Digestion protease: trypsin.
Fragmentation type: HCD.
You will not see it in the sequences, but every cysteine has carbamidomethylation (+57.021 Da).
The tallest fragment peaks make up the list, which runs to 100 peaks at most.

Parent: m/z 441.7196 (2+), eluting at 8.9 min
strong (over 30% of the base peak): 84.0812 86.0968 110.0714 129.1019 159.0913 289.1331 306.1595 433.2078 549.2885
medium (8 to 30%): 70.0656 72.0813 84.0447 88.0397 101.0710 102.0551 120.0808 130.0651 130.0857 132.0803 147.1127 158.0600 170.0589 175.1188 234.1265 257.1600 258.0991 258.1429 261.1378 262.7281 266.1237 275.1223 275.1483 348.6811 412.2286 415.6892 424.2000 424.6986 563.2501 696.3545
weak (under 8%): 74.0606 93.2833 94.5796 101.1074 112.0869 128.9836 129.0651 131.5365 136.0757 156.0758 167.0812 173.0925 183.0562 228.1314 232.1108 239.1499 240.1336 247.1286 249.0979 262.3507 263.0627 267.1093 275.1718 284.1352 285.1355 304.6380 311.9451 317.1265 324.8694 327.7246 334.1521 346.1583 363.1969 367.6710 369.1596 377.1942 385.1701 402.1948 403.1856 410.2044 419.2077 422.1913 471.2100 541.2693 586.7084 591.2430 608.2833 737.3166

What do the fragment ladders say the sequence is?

The neutral mass calculated from the precursor m/z 441.7196 and charge 2+ is 881.425 Da.

y-ion series, C-terminus onward, starting at 19.018 (water plus a proton):
y1 147.1127: +128.0949 = K
y2 275.1718: +128.0591 = Q
y3 412.2286: +137.0568 = H
y4 549.2885: +137.0599 = H
y5 696.3545: +147.0660 = F
From the last y ion up to MH+: 186.08 = W

b ions read from the N-terminal end; the starting point is a proton (1.007):
b2 334.1521: +333.1448 = a gap that could be F + W
b3 471.2100: +137.0579 = H
MH+ - H2O - last b ion: 393.21 = an open gap

Sequence matched: WFHHQK (theoretical mass 881.430 Da).

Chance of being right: 90%
Annotated peaks: {"immonium Q-NH3": 84.0447, "immonium K-NH3": 84.0812, "immonium Q": 101.0710, "immonium K": 101.1074, "immonium H": 110.0714, "immonium F": 120.0808, "y(1)-H2O+": 129.1019, "y(1)-NH3+": 130.0857, "y(1)+": 147.1127, "immonium W": 159.0913, "int HH-CO": 247.1286, "y(2)-H2O+": 257.1600, "y(2)-NH3+": 258.1429, "int HQ": 266.1237, "int HH": 275.1223, "y(4)++": 275.1483, "y(2)+": 275.1718, "int FH": 285.1355, "b(4)++": 304.6380, "a(2)+": 306.1595, "b(2)+": 334.1521, "y(5)++": 348.6811, "y(3)+": 412.2286, "int FHH": 422.1913, "precursor-NH3++": 433.2078, "b(3)+": 471.2100, "y(4)+": 549.2885, "y(5)+": 696.3545}